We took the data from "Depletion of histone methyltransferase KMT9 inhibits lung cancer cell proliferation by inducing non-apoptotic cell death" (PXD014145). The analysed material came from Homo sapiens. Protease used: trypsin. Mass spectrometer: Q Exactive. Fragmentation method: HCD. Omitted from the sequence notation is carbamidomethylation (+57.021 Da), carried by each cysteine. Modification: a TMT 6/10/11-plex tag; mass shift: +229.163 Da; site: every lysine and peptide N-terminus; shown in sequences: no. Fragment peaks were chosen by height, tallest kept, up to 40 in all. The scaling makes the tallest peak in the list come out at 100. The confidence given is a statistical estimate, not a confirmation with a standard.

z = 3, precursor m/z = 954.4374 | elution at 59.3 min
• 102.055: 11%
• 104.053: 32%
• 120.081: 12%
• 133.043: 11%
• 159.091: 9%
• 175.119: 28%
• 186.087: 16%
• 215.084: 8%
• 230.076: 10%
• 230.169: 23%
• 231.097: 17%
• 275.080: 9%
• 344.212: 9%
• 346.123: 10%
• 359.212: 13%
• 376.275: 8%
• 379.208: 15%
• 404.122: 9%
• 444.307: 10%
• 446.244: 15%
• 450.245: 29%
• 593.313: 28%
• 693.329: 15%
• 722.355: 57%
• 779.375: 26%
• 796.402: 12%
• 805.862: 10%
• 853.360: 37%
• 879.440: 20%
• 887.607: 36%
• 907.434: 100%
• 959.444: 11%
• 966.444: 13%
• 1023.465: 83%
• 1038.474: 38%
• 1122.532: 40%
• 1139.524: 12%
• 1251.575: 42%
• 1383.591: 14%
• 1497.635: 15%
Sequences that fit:
1. ESFEGQMTEDNIEVGICNEAGFR (99%)
Modifications: only the fixed ones
Formula: C117[13C]4H186N31[15N]O44S2
Monoisotopic mass: 2860.2847 Da
Intensity explained: 88%
Bond coverage: 19 of 22
Protein's organism: Homo sapiens
Fragment matches:
102.055 imm(E)
104.053 imm(M)
120.081 imm(F)
133.043 imm(C(cam))
175.119 y1+
186.087 GQ internal
230.076 DN internal
230.169 whole tag
231.097 TE internal
275.080 CN internal
346.123 TED internal
359.212 b1+
379.208 y3+
404.122 CNE internal
446.244 b2+
450.245 y4+
593.313 b3+
693.329 y6+
722.355 b4+
779.375 b5+
853.360 y7+
879.440 a6+
907.434 b6+
966.444 y8+
1023.465 y9+
1038.474 b7+
1122.532 y10+
1139.524 b8+
1251.575 y11+
1383.591 b10+
1497.635 b11+